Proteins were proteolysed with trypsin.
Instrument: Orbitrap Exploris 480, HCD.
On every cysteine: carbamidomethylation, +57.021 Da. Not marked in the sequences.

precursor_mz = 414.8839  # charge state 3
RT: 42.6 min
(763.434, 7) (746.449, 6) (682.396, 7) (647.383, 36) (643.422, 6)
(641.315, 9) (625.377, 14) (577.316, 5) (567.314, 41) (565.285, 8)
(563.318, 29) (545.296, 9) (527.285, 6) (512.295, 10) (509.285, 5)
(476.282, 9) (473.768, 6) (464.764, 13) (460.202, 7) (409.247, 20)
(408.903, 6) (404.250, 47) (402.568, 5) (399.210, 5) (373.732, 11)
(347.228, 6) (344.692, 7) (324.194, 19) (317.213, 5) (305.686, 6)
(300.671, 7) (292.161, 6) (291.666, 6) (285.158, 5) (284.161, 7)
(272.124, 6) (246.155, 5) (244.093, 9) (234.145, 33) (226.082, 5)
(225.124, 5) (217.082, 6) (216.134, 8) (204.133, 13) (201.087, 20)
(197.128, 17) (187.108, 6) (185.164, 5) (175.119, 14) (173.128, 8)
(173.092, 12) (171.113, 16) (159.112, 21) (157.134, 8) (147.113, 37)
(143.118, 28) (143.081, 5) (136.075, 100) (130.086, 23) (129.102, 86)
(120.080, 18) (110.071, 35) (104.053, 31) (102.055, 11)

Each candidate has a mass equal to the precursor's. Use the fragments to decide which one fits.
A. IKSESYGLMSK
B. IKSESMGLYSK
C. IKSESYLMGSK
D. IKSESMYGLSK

Answer: D
Number of matched b and y ions: 4 for A, 6 for B, 4 for C and 8 for D.

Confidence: confident
Peak identities: 147.113 (y1), 234.145 (y2), 347.228 (y3), 404.250 (y4), 567.314 (y5), 284.161 (y5^2+), 565.285 (y10^2+), 545.296 (b5), 129.102 (y1-18), 130.086 (y1-17), 216.134 (y2-18), 527.285 (b5-18), 102.055 (imm E), 104.053 (imm M), 136.075 (imm Y)